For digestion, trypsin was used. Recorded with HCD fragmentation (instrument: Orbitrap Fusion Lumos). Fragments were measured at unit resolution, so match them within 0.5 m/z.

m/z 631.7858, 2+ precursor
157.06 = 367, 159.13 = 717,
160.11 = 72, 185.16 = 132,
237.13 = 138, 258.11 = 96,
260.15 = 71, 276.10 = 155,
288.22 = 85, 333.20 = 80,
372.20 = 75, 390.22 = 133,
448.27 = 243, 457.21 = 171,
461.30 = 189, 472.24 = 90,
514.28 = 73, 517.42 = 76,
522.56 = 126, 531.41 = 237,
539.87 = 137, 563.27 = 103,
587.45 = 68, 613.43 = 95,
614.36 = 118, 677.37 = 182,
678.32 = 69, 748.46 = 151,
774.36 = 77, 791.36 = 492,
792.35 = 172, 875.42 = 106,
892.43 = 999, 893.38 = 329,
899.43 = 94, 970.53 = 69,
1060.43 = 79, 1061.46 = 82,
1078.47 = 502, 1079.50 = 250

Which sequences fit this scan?
ALWTNNDGDEK
P(correct): 99%

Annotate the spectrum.
y8 (892.43) | immonium W (159.13) | y9 (1078.47) | y7 (791.36) | a2 (157.06) | y8 13C (893.38) | y9 13C (1079.50) | y4 (448.27) | y6 (677.37) | y7 13C (792.35) | y2 (276.10) | y9++ (539.87) | b2 (185.16) | y8-NH3 (875.42) | y5 (563.27) | y2-H2O (258.11) | b4 (472.24) | y9-NH3 (1061.46) | y9-H2O (1060.43) | y7-NH3 (774.36) | b9-NH3 (970.53) | y6 13C (678.32) | y10-H2O++ (587.45)